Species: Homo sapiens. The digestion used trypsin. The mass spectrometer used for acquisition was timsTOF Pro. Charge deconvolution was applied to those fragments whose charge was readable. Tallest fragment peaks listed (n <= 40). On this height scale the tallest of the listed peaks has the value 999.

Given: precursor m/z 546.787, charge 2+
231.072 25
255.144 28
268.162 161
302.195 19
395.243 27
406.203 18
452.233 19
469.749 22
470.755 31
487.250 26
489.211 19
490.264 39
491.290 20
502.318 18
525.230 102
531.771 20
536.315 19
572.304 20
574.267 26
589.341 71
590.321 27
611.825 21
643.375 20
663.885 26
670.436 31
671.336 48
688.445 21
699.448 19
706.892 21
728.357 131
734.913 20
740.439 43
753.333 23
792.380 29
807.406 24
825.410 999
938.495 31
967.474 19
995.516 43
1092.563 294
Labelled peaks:
487.250 y5+
671.336 y7+
728.357 y8+
825.410 y9+
938.495 y10+
469.749 y10++
995.516 y11+
268.162 b3+
807.406 y9-H2O+
1092.563 precursor+
525.230 int PGPSGE
What it could be:
1. PGLPGPSGEPGK [very high, 99%]
Calculated mass: 1091.5611 Da
Peptide ends: one end was not made by the enzyme
Residues whose order the peaks leave open: P6-S7, G8-K12